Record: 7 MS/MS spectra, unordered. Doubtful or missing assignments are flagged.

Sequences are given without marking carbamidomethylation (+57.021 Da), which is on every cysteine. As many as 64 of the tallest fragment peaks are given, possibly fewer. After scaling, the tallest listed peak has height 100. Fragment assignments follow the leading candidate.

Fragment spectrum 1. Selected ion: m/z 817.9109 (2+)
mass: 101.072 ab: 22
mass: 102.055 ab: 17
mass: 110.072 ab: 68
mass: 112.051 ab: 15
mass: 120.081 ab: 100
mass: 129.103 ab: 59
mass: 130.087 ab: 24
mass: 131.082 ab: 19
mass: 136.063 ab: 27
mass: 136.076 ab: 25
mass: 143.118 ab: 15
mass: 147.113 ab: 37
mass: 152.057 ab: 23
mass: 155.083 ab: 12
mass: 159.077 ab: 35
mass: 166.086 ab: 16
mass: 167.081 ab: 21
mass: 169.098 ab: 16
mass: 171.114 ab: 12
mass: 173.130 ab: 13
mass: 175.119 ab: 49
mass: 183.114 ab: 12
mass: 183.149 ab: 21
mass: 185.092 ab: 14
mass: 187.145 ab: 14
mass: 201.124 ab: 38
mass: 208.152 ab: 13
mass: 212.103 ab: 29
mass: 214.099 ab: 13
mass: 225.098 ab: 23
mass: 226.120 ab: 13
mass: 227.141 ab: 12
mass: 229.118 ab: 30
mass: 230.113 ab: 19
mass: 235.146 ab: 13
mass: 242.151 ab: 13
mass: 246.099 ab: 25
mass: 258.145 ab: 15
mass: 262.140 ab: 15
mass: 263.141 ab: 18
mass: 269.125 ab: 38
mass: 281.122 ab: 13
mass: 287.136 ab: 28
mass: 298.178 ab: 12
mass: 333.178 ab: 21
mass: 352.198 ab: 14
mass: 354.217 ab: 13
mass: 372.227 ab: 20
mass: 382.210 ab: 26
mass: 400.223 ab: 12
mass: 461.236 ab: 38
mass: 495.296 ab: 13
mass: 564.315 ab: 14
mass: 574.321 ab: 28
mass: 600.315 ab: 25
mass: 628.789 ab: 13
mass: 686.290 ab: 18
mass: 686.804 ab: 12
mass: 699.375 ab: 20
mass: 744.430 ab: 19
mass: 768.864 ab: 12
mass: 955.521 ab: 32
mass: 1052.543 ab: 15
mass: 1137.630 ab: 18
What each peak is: 129.103 y1-H2O, 130.087 y1-NH3, 131.082 a2, 147.113 y1, 159.077 b2, 212.103 b3-H2O, 230.113 b3, 242.151 int. AGL, 262.140 y2, 269.125 b4-H2O, 287.136 b4, 333.178 y3, 372.227 a5, 382.210 b5-H2O, 400.223 b5, 461.236 y5, 495.296 b6-H2O, 574.321 y6, 744.430 y8, 955.521 y10, 1137.630 y12-H3PO4
Proposed sequence: SAAGLLS(ph)PNGLLGAADK 0.99

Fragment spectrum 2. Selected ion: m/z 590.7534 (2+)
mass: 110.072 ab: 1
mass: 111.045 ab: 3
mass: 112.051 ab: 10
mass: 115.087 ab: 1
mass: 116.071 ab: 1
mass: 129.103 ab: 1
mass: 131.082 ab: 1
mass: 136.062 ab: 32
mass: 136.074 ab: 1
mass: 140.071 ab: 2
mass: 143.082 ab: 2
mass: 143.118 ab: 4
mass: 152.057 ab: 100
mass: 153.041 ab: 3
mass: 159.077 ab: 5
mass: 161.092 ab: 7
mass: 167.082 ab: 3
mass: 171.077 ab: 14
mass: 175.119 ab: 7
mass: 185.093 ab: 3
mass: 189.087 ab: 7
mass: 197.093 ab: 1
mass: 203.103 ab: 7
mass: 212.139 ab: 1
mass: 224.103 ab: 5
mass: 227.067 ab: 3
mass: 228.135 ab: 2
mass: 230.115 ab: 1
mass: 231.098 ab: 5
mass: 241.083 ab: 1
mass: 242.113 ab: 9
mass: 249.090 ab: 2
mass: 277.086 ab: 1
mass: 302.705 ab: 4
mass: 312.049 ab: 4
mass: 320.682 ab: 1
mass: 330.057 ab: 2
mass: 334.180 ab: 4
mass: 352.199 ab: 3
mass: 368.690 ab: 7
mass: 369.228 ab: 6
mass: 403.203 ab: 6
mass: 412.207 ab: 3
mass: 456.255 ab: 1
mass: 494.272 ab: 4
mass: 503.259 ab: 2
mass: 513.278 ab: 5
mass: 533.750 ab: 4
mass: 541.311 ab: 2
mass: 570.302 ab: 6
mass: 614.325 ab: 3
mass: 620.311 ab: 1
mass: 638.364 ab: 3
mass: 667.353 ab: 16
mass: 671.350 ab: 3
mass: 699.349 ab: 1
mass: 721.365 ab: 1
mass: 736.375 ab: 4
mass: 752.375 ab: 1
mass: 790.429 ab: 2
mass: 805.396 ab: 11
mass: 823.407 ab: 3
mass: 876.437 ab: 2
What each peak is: 161.092 a2, 171.077 b2-H2O, 175.119 y1, 189.087 b2, 242.113 b3-H2O, 334.180 y7²⁺, 352.199 y3-NH3, 368.690 y8-H3PO4²⁺, 369.228 y3, 412.207 y9-H3PO4²⁺, 456.255 y4, 513.278 y5, 570.302 y6, 667.353 y7, 736.375 y8-H3PO4, 823.407 y9-H3PO4
Proposed sequence: TSASS(ph)PGGSPPR 0.95

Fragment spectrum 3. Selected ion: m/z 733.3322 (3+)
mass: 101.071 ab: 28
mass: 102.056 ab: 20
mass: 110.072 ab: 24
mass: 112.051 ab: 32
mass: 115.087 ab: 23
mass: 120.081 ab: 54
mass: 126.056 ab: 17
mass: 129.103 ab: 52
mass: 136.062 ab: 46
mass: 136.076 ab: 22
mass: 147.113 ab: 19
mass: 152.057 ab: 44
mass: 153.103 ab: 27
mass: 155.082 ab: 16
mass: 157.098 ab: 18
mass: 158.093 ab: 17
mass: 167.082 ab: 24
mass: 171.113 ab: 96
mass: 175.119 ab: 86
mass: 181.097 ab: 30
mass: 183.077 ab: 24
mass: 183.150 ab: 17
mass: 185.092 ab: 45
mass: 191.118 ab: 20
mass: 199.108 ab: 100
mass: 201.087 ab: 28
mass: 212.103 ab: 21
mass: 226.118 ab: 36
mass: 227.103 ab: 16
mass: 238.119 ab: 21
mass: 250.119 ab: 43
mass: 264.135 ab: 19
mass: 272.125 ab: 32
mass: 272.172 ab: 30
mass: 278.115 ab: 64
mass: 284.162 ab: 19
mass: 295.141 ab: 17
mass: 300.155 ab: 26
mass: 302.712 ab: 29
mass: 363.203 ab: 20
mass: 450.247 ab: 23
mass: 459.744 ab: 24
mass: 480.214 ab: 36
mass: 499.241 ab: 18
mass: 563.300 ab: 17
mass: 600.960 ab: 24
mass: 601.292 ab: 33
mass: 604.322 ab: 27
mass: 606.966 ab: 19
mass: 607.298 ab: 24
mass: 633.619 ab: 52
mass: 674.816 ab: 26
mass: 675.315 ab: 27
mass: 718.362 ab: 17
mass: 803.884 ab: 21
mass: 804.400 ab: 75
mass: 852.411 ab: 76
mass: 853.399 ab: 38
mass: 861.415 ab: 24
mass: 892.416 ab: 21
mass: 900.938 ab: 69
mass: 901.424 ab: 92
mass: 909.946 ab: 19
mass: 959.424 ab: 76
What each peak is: nothing assigned
Proposed sequence: no confident match

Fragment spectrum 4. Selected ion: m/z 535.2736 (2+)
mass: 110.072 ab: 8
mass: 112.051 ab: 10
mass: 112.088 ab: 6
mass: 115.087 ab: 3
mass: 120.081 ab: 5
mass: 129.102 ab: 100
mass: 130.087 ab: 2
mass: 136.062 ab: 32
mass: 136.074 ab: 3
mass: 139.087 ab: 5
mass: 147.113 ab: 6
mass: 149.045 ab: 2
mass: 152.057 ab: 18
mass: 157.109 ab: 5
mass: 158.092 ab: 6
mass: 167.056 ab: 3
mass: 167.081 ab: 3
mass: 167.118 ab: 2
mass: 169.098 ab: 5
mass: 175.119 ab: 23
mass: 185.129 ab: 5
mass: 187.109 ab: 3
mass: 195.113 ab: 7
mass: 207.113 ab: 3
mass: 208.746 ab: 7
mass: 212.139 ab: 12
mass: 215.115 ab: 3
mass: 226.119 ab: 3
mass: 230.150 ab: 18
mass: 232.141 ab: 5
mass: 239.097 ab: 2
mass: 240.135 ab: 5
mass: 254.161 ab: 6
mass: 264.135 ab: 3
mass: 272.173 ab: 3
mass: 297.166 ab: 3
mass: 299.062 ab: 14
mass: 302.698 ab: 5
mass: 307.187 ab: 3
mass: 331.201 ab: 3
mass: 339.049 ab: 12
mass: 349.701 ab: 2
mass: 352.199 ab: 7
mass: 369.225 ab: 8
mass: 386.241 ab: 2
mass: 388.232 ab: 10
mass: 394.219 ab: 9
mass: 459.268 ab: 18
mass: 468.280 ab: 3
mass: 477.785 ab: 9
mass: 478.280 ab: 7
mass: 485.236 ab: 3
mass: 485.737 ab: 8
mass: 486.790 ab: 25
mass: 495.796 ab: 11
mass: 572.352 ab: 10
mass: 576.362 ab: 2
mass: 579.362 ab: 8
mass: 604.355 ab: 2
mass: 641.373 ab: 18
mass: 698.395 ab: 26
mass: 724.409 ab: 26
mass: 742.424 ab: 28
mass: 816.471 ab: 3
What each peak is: 112.088 immonium R-NH3, 157.109 y1-H2O, 158.092 y1-NH3, 175.119 y1, 212.139 b2-H2O, 215.115 y2-NH3, 230.150 b2, 232.141 y2, 331.201 b3, 388.232 y4, 459.268 y5, 572.352 y6, 742.424 y8-H3PO4
Proposed sequence: TKTS(ph)LAGVGR 0.85; alternatively TKT(ph)SLAGVGR 0.10
Too few site-determining ions to place the modification firmly.

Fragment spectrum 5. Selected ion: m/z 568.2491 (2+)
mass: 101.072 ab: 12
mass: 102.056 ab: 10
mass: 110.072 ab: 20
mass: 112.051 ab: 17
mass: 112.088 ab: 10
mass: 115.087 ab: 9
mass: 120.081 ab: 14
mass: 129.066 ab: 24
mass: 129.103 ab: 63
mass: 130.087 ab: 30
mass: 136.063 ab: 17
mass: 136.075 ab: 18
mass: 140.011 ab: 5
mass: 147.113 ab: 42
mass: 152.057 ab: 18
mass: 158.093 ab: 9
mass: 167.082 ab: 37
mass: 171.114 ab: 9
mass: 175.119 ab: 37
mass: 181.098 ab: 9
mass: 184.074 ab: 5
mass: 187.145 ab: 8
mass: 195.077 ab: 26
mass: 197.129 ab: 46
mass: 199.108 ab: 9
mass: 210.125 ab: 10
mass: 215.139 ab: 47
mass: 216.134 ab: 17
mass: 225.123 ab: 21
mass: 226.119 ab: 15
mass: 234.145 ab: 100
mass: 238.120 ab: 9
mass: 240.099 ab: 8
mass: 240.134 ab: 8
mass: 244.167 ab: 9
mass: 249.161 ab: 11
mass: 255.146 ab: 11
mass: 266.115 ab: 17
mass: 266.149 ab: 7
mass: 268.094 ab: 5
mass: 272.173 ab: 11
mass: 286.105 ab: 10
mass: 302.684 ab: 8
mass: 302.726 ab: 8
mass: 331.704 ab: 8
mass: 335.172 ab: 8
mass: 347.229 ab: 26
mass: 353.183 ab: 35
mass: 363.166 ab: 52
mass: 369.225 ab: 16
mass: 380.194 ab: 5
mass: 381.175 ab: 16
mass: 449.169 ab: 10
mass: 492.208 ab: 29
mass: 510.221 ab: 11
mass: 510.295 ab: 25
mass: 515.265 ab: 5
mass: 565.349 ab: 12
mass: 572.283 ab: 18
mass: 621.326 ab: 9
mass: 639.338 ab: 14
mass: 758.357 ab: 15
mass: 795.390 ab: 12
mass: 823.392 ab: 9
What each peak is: 102.056 a1, 129.103 y1-H2O, 130.087 y1-NH3, 136.075 immonium Y, 147.113 y1, 215.139 a2, 216.134 y2-H2O, 225.123 b2-H2O, 234.145 y2, 347.229 y3, 510.295 y4, 621.326 y5-H2O, 639.338 y5, 795.390 y7-H3PO4
Proposed sequence: ELS(ph)SEYISK 0.75; alternatively ELSS(ph)EYISK 0.25
Too few site-determining ions to place the modification firmly.

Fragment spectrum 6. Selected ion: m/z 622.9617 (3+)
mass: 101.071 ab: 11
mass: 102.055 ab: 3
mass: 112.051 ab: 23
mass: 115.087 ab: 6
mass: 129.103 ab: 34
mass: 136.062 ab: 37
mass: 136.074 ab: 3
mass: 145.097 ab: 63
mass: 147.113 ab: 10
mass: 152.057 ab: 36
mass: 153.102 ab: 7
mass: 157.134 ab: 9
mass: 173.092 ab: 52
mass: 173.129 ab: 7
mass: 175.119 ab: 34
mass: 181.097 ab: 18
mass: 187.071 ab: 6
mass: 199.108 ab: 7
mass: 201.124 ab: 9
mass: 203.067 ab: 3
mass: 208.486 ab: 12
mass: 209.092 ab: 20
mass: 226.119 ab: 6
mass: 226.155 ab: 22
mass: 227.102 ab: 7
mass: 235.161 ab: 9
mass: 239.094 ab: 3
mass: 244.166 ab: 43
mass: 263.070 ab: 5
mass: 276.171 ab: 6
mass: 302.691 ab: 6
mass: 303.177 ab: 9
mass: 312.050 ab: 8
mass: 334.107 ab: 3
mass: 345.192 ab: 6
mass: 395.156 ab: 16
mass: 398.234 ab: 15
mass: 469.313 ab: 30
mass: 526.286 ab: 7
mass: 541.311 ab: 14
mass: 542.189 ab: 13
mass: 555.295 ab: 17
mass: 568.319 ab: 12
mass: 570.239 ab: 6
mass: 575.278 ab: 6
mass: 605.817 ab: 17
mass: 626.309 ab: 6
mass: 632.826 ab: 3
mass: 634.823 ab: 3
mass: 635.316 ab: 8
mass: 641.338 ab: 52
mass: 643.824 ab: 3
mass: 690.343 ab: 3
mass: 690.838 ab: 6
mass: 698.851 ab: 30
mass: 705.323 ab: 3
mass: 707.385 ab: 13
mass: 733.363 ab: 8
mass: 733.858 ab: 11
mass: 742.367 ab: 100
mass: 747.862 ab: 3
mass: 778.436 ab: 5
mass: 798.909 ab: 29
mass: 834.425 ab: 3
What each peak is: 101.071 immonium Q, 102.055 immonium E, 145.097 a2, 173.092 b2, 173.129 int. IS-CO, 175.119 y1, 187.071 int. DA, 201.124 int. IS, 203.067 int. SD, 303.177 y2, 398.234 y7-H3PO4²⁺, 555.295 y10-H3PO4²⁺, 568.319 y5-H3PO4, 605.817 y11-H3PO4²⁺, 641.338 y12-H3PO4²⁺, 690.838 b14-NH3²⁺, 698.851 y13-H3PO4²⁺, 733.858 b15-H3PO4²⁺, 742.367 y14-H3PO4²⁺, 798.909 y15-H3PO4²⁺, 834.425 y16-H3PO4²⁺
Proposed sequence: TAISDATGQEARPVS(ph)QR 0.99

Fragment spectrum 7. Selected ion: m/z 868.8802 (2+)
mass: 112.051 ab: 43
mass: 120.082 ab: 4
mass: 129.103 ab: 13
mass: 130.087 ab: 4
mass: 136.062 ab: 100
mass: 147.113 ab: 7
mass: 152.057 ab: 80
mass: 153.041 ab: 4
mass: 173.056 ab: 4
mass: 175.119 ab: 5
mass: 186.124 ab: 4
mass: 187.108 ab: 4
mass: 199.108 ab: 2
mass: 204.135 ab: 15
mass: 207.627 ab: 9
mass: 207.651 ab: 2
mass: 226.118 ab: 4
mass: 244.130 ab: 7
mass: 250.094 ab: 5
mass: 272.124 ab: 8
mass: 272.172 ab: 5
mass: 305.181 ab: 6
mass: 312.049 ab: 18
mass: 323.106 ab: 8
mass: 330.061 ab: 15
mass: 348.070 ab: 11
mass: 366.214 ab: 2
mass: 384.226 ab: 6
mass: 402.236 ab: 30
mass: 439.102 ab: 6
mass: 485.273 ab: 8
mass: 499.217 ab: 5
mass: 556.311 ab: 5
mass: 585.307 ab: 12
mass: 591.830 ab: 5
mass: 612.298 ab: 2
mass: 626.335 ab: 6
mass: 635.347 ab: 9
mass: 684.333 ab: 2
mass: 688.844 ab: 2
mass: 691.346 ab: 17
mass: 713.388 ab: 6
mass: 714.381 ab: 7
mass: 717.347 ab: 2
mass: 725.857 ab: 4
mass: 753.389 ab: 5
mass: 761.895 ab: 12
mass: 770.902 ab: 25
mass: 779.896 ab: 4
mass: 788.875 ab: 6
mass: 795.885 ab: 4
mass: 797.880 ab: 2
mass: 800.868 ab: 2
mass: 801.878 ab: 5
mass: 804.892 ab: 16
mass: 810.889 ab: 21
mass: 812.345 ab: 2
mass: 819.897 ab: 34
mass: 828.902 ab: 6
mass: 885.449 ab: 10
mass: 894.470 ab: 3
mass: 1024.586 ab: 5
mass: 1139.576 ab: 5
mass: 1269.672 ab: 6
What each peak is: 129.103 y1-H2O, 130.087 y1-NH3, 147.113 y1, 173.056 b2, 186.124 y2-H2O, 187.108 y2-NH3, 204.135 y2, 244.130 a3, 272.124 b3, 305.181 y3, 384.226 y4-H2O, 402.236 y4, 485.273 y5-H3PO4, 499.217 b6-H3PO4, 556.311 y6-H3PO4, 612.298 b7-H3PO4, 684.333 y14-H3PO4²⁺, 714.381 y8-H3PO4, 819.897 prec-H3PO4²⁺
Proposed sequence: DGVS(ph)GTISKGTAT(ph)PTGK 0.45; alternatively DGVSGT(ph)ISKGTAT(ph)PTGK 0.35; alternatively DGVSGTIS(ph)KGTAT(ph)PTGK 0.15
Too few site-determining ions to place the modification firmly.

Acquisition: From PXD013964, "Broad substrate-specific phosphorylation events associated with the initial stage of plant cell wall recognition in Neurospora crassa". The material is from Neurospora crassa. The instrument in this experiment was Q Exactive.